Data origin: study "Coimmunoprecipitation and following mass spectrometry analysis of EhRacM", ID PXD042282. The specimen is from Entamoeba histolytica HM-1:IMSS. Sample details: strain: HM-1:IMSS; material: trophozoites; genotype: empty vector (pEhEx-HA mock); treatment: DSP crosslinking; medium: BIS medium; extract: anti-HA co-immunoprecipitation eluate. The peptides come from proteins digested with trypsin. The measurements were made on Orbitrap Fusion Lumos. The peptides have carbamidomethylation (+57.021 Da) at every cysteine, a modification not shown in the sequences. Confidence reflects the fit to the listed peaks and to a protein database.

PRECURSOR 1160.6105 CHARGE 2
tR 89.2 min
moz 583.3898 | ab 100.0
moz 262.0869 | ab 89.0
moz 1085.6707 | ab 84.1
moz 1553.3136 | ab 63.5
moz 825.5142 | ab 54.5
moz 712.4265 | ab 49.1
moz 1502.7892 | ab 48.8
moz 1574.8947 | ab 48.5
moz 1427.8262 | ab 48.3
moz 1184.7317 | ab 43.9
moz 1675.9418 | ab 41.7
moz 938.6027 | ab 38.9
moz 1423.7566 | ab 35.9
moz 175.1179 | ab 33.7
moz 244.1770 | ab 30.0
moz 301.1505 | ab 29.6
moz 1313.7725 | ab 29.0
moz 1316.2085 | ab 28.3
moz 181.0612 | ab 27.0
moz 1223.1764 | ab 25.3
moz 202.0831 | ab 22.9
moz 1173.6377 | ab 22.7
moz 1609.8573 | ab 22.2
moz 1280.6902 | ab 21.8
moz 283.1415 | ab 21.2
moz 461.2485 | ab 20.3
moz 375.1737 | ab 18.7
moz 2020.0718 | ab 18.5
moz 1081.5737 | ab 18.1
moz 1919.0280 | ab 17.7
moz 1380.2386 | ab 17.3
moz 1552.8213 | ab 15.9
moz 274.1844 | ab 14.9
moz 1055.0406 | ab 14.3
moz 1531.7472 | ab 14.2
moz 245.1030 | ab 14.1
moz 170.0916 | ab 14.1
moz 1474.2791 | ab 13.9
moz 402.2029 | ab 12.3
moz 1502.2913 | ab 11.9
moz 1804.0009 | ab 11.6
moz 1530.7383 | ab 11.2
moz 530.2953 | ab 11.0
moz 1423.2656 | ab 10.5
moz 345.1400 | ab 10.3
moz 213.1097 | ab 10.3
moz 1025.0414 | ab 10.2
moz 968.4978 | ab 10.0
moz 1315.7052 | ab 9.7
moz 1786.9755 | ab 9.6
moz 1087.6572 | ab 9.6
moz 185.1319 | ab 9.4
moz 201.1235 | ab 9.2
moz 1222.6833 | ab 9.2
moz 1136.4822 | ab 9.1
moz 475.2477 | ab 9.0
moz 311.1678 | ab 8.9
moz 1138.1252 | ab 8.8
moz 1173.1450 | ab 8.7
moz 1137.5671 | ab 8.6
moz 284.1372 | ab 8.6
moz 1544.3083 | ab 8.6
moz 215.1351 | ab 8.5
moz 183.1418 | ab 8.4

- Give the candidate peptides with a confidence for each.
  NSVTDQTFNEVFILEPLVVR [0.99]

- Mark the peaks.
  y1 = 175.1179 | y2 = 274.1844 | y5 = 583.3898 | y6 = 712.4265 | y7 = 825.5142 | y8 = 938.6027 | y9 = 1085.6707 | y10 = 1184.7317 | y11 = 1313.7725 | y12 = 1427.8262 | y13 = 1574.8947 | y14 = 1675.9418 | y15 = 1804.0009 | y16 = 1919.0280 | y17 = 2020.0718 | b2 = 202.0831 | b3 = 301.1505 | b4 = 402.2029 | b10 = 1136.4822 | y15-17 = 1786.9755 | b3-18 = 283.1415 | int. VT = 201.1235 | int. TDQ = 345.1400

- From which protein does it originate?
  Uncharacterized protein (EHI_126970, C4LWX3), residues 379 to 398.

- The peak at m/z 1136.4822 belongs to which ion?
  The peak at m/z 1136.4822 is assigned to b10, which represents the first 10 residues (NSVTDQTFNE), charge 1+.